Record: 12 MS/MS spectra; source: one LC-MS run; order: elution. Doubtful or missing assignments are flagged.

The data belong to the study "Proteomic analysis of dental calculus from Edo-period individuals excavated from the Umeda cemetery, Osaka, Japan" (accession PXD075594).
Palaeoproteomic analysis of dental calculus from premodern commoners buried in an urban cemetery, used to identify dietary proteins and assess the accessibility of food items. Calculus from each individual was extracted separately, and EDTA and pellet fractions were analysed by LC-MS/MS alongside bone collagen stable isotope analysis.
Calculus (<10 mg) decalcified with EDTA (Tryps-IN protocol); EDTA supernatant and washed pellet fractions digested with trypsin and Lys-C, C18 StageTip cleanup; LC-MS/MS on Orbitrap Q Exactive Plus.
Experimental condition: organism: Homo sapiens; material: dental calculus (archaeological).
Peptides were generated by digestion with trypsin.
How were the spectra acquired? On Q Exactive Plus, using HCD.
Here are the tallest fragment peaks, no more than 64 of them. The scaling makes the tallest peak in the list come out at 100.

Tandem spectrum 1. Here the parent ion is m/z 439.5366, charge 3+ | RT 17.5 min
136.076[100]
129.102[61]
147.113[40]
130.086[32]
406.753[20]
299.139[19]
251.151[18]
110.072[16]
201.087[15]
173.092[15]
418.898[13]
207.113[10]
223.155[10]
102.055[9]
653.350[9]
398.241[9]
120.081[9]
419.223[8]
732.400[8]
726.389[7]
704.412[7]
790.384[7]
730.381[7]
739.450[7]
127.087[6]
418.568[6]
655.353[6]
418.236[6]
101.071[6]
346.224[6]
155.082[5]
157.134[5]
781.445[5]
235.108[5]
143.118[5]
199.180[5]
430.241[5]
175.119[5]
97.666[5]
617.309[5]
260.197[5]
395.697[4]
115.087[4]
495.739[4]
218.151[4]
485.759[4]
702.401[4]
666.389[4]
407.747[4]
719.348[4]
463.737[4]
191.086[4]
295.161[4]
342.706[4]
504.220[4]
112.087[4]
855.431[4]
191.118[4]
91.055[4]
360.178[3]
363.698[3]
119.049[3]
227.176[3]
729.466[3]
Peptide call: YYAEAN[+0.9840]RM[+15.9949]PGK 20%; else YYAEAN[+0.9840]RMP[+15.9949]GK 15%; else other 65%
Interpreted peaks, taking the likeliest candidate:
136.08 immonium Y
129.10 y1-H2O
147.11 y1
130.09 y1-NH3
299.14 a2
102.06 immonium E
726.39 y7-CH4SO
790.38 y7
655.35 y6-CH4SO
395.70 y7²⁺
495.74 y9²⁺
719.35 y6
463.74 y9-CH4SO²⁺
112.09 immonium R-NH3
855.43 y8-CH4SO
360.18 y6²⁺
363.70 y7-CH4SO²⁺

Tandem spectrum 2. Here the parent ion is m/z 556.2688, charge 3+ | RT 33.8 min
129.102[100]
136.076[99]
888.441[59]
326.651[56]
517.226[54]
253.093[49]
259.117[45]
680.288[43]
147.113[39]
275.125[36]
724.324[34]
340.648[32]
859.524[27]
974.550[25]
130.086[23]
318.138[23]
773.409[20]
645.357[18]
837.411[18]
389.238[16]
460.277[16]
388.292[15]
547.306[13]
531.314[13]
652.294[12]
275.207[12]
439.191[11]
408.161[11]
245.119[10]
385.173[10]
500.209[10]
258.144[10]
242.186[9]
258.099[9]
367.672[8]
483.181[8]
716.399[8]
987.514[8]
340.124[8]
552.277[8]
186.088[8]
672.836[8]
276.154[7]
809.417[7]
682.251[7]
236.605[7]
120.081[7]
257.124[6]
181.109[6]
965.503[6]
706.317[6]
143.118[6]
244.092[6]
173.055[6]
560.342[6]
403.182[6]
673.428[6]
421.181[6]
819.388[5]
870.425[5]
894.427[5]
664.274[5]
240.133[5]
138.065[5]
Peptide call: HHQNYVN[+0.9840]GANAALEK 99%
Interpreted peaks:
129.10 y1-H2O
136.08 immonium Y
888.44 y9
517.23 b4
259.12 b4²⁺
680.29 b5
147.11 y1
275.13 b2
340.65 b5²⁺
130.09 y1-NH3
773.41 y8
645.36 y6
389.24 y3
460.28 y4
531.31 y5
652.29 a5
385.17 b3-H2O
258.14 y2-H2O
716.40 y7
987.51 y10
186.09 internal-AN
276.15 y2
257.12 internal-ANA
244.09 internal-N[+0.9840]GA
173.06 internal-N[+0.9840]G
403.18 b3
870.43 y9-H2O
138.07 b2²⁺

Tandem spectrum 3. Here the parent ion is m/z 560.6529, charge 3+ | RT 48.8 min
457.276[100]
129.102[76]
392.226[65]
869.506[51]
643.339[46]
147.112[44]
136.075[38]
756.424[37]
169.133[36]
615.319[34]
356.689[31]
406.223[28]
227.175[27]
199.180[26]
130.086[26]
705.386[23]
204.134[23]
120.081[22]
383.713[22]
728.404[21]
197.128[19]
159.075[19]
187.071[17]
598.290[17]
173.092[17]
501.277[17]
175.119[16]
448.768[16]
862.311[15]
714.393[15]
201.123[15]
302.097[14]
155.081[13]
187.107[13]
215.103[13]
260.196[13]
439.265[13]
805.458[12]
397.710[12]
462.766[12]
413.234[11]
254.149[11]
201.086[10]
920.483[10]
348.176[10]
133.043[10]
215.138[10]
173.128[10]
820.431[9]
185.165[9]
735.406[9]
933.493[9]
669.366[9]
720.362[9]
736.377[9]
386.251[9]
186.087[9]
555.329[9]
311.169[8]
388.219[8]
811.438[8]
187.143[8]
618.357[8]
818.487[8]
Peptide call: RTKN[+0.9840]NPVLIGEPGVGK 95%
Interpreted peaks:
457.28 y5
129.10 y1-H2O
869.51 y9
643.34 y7
147.11 y1
756.42 y8
615.32 b5
356.69 b6²⁺
406.22 b7²⁺
130.09 y1-NH3
204.13 y2
598.29 b5-NH3
501.28 b4
187.11 y2-NH3
397.71 b7-NH3²⁺
462.77 b8²⁺
254.15 internal-PGV
348.18 b6-NH3²⁺
386.25 b3
311.17 internal-NPV
811.44 b7

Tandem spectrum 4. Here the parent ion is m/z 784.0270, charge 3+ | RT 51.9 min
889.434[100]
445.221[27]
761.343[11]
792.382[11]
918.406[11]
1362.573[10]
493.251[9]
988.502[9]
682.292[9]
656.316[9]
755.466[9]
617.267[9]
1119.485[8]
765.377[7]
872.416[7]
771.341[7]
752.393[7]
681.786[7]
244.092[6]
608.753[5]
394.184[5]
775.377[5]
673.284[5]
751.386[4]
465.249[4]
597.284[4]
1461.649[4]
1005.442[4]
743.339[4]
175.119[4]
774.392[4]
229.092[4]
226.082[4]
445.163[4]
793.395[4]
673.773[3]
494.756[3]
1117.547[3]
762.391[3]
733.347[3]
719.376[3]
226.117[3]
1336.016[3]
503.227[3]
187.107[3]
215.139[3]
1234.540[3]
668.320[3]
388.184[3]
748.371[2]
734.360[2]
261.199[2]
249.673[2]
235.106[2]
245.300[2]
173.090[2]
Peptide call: unknown

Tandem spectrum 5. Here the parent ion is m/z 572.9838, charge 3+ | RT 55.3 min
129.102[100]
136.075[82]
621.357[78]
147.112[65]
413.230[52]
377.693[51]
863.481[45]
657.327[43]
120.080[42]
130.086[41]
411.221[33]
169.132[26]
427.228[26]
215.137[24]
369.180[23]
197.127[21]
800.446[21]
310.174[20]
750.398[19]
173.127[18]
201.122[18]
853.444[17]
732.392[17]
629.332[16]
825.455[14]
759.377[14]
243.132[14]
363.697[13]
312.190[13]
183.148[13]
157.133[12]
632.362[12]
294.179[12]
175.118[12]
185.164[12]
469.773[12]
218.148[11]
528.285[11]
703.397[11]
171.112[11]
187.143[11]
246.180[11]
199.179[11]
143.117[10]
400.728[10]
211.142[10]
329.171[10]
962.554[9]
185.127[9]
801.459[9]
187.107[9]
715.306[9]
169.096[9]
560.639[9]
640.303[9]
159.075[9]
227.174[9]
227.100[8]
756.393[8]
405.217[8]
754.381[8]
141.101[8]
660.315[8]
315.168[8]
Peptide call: KRENEPVLEPITYK at M+1 99%
Interpreted peaks:
129.10 y1-H2O
136.08 immonium Y
621.36 y5
147.11 y1
377.69 b6²⁺
863.48 y7
657.33 b5
130.09 y1-NH3
411.22 y3
169.13 internal-PV-CO
427.23 b7²⁺
215.14 internal-IT
369.18 b6-NH3²⁺
197.13 internal-PV
310.17 y2
750.40 y6
853.44 b7
732.39 y6-H2O
629.33 a5
825.46 a7
243.13 internal-LE
312.19 internal-PIT
183.15 internal-PI-CO
294.18 internal-PIT-H2O
528.29 b4
187.14 internal-IT-CO
211.14 internal-PI
329.17 b5²⁺
962.55 y8
640.30 b5-NH3
227.10 internal-EP
754.38 b6

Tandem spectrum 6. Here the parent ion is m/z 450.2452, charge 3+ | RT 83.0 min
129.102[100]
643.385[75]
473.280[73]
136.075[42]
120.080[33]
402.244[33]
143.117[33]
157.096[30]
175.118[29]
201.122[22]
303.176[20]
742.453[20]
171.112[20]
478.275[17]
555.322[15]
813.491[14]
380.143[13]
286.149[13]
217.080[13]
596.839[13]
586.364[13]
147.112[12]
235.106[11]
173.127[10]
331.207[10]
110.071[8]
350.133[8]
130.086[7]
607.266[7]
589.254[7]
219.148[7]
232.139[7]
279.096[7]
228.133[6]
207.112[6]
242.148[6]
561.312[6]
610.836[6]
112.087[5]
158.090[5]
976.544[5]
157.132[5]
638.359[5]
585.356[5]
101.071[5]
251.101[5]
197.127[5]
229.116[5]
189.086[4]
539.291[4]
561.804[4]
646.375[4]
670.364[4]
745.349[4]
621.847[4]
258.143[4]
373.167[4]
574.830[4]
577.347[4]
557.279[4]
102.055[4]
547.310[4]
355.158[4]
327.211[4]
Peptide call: GVTN[+0.9840]YAVGLAVQR 99%
Interpreted peaks:
129.10 a2
643.39 y6
473.28 y4
136.08 immonium Y
402.24 y3
143.12 internal-AV-CO
157.10 b2
175.12 y1
201.12 internal-VT
303.18 y2
742.45 y7
171.11 internal-AV
813.49 y8
380.14 internal-TN[+0.9840]Y
286.15 y2-NH3
217.08 internal-TN[+0.9840]
586.36 y5
235.11 internal-YA
173.13 internal-VT-CO
350.13 internal-N[+0.9840]YA
607.27 b6
589.25 b6-H2O
279.10 internal-N[+0.9840]Y
228.13 internal-VQ
207.11 internal-YA-CO
242.15 internal-GLA
112.09 immonium R-NH3
158.09 y1-NH3
976.54 y9
101.07 immonium Q
251.10 internal-N[+0.9840]Y-CO
189.09 internal-TN[+0.9840]-CO
745.35 b8-H2O
258.14 b3
373.17 b4
355.16 b4-H2O

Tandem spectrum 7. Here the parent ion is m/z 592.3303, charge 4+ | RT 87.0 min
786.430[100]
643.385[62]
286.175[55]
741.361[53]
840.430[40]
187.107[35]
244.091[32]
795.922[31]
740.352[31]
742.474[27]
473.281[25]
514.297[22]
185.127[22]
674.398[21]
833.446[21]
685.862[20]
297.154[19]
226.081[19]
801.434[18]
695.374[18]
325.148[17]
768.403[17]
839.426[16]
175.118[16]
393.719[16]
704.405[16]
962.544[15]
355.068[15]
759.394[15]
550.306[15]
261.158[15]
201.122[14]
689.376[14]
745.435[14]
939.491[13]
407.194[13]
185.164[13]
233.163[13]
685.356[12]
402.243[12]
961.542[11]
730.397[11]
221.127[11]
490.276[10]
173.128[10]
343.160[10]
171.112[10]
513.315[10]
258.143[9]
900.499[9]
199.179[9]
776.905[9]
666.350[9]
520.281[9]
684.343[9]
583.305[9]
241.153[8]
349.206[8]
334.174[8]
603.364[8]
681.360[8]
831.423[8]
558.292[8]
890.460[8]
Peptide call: SAYRIIEGKGVTNYAVGLAVQR at M+1 90%
Interpreted peaks:
643.39 y6
473.28 y4
833.45 b7
695.37 b13²⁺
175.12 y1
704.41 b6
402.24 y3
776.91 b14²⁺
890.46 b8

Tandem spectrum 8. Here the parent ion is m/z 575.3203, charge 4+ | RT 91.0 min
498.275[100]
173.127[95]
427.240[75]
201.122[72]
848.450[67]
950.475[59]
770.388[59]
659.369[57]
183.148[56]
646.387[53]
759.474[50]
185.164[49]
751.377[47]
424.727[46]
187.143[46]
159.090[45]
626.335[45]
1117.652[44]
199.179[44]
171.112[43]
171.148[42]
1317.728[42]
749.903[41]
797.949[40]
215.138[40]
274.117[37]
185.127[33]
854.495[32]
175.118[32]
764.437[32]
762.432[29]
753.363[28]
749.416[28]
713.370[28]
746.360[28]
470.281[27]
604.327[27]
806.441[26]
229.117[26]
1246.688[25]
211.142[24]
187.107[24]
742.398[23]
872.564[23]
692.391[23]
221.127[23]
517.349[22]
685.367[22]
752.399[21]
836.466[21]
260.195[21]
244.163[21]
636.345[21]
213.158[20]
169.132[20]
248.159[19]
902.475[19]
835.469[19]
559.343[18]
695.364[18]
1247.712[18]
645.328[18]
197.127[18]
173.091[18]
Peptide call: RAQAAQSGPIAESSALLELTRK at M+1 99%
Interpreted peaks:
498.28 b5
427.24 b4
770.39 b8
659.37 y12²⁺
646.39 y5
759.47 y6
626.34 b6
1117.65 y10
1317.73 y12
764.44 y14²⁺
753.36 b8-NH3
713.37 b7
470.28 a5
1246.69 y11
872.56 y7
517.35 y4
685.37 a7
836.47 y16²⁺
695.36 b7-H2O

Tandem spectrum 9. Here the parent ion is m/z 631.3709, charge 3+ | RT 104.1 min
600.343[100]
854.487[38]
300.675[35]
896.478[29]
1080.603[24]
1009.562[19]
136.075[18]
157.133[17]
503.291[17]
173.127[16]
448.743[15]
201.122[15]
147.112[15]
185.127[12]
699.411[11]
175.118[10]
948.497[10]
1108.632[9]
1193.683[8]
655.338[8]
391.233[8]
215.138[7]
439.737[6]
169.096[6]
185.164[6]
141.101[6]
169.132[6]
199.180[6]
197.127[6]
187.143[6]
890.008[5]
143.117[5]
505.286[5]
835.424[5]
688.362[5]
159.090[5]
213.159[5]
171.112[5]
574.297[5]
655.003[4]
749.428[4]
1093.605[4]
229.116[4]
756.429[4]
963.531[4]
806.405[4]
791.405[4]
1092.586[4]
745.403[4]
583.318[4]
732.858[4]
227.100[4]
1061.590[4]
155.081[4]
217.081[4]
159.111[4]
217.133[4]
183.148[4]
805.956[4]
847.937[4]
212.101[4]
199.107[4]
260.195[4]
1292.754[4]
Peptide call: IAPVVREVSQ[+0.9840]IVPGGLTR 90%
Interpreted peaks:
600.34 y6
854.49 y16²⁺
300.68 y6²⁺
1080.60 b10
157.13 a2
503.29 y5
201.12 internal-EV-CO
185.13 b2
699.41 y7
175.12 y1
1193.68 b11
215.14 internal-LT
169.10 internal-AP
185.16 internal-IV-CO
141.10 internal-AP-CO
169.13 internal-PV-CO
197.13 internal-PV
187.14 internal-LT-CO
890.01 y17²⁺
143.12 internal-GL-CO
213.16 internal-IV
171.11 internal-GL
229.12 internal-EV
756.43 y14²⁺
583.32 y6-NH3
155.08 internal-PG
217.08 internal-SQ[+0.9840]
805.96 y15²⁺
212.10 internal-PGG
1292.75 b12

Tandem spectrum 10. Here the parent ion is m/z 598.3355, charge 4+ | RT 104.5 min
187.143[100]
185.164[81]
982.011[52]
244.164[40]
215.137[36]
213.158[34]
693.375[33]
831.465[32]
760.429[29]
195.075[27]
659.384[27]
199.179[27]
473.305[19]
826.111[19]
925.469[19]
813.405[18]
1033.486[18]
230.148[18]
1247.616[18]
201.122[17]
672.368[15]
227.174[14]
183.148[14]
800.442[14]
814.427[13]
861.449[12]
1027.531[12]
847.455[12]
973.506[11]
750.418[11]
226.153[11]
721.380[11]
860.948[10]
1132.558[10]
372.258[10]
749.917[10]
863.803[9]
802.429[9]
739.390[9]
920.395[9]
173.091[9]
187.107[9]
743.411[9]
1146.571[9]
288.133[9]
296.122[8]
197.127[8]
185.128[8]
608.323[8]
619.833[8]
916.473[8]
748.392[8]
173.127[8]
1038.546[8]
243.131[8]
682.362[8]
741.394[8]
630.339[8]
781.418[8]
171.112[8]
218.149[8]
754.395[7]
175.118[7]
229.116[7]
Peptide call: VLTILEERLGDYGVATWTKPK at M+1 99%
Interpreted peaks:
185.16 a2
982.01 y17²⁺
244.16 y2
213.16 b2
831.47 y7
760.43 y6
659.38 y5
473.31 y4
925.47 y16²⁺
861.45 y15²⁺ isotope
973.51 y17-NH3²⁺
226.15 y2-H2O
721.38 b13-H2O²⁺
860.95 y15²⁺
372.26 y3
1038.55 y18²⁺

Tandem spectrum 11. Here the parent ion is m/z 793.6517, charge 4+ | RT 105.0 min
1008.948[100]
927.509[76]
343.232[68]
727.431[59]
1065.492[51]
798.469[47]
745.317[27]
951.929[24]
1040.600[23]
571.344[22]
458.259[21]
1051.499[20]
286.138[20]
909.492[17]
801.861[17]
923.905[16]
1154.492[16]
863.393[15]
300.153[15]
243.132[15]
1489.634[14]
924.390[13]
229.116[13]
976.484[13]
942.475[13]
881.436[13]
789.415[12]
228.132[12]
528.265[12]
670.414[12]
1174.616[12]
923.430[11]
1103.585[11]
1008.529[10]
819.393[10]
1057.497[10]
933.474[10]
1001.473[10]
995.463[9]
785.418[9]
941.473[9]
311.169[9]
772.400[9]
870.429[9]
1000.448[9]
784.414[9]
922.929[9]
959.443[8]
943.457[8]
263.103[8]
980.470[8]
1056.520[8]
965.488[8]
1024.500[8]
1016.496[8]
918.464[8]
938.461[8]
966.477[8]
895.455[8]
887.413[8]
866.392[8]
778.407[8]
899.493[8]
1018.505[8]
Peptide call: VADLEPGHGYN[+0.9840]ARTGAYENLIEAGVIDPVK at M+2 90%
Interpreted peaks:
1008.95 b19²⁺
927.51 y9
343.23 y3
727.43 y7
1065.49 b20²⁺
798.47 y8
951.93 b18²⁺
1040.60 y10
571.34 y5
458.26 y4
286.14 b3
909.49 y9-H2O
1154.49 b11
300.15 internal-ADL
243.13 internal-LE
229.12 internal-DL
881.44 y25³⁺
228.13 internal-NL
528.27 b5
670.41 y6
1008.53 y19²⁺
819.39 b8
1000.45 b19-NH3²⁺
887.41 b17²⁺

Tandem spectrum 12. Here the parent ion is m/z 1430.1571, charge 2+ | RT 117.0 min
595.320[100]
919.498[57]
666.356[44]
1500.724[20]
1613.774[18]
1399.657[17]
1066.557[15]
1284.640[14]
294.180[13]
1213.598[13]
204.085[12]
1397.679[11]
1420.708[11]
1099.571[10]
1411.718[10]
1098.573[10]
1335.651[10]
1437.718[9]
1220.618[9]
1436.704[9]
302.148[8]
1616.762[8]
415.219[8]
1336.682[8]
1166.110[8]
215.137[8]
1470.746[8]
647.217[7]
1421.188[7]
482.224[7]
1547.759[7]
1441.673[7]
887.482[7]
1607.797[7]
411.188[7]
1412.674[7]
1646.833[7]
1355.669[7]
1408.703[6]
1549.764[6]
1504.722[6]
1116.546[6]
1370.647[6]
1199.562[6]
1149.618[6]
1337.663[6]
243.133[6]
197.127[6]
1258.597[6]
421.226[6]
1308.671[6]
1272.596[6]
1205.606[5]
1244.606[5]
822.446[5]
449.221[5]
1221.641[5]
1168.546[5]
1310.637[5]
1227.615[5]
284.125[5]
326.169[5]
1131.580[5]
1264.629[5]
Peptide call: ELEGADGTEEDVLTN[+0.9840]AM[+15.9949]FPGVAPGFFK at M+1 90%
Interpreted peaks:
595.32 y5
919.50 y9
666.36 y6
1500.72 y14
1399.66 y13
1066.56 y10
1284.64 y12
294.18 y2
1213.60 y11
1437.72 y14-CH4SO isotope
1436.70 y14-CH4SO
302.15 internal-FPG
215.14 a2
482.22 b5-H2O
411.19 b4-H2O
243.13 b2
822.45 y8